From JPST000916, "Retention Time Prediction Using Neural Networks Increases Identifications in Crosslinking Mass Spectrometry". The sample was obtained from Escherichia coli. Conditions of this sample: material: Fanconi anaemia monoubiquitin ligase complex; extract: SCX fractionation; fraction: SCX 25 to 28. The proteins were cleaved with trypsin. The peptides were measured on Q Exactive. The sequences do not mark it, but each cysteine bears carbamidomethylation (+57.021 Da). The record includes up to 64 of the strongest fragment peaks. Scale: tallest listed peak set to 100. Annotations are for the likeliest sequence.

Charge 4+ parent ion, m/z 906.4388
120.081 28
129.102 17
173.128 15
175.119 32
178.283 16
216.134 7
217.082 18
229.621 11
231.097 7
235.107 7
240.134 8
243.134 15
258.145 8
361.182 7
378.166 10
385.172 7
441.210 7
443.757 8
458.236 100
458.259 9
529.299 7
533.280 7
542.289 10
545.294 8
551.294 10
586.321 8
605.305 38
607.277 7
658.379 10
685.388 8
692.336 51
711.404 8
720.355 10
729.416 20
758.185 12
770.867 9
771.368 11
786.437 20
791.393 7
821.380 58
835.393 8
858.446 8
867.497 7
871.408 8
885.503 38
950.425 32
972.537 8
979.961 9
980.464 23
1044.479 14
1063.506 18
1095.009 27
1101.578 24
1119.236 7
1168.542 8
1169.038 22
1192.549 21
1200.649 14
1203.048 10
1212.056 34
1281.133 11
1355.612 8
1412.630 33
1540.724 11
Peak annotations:
  175.119 y1
  361.182 y3
  458.236 y4
  229.621 y4^2
  605.305 y5
  692.336 y6
  821.380 y7
  950.425 y8
  1063.506 y9
  1192.549 y10
  1355.612 y11
  1412.630 y12
  1540.724 y13
  770.867 y13^2
  835.393 y14^2
  979.961 y17^2
  1044.479 y18^2
  1095.009 y19^2
  1168.542 y20^2
  1212.056 y21^2
  545.294 b5
  658.379 b6
  729.416 b7
  786.437 b8
  885.503 b9
  972.537 b10
  1101.578 b11
  551.294 b11^2
  1200.649 b12
  441.210 y4-NH3
  1203.048 y21-H2O^2
  711.404 b7-H2O
  867.497 b9-H2O
  542.289 b11-H2O^2
  173.128 a2
  216.134 SK internal
  217.082 SE internal
  231.097 TE internal
  235.107 SF internal
  240.134 KE-H2O internal
  243.134 EL internal
  258.145 KE internal
  378.166 FTE internal
  458.259 LSKE internal
  120.081 imm F
  771.368 y13^2+i
Peptide call: SLSKELAGVSEVSFTEFAAEKGYELEESFPADR
Confidence: 99%
Modifications: none
Calculated monoisotopic mass: 3621.7363 Da
Explained intensity: 82%
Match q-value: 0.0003
Protein match: Nucleoid-associated protein YejK (yejK, Q8XE68)
Position in protein: 244-276
Protein's organism: Escherichia coli
Precursor neutral mass: 3621.726 Da
Order not fixed by the main ion series: S1-E5, F17-A19, A31-D32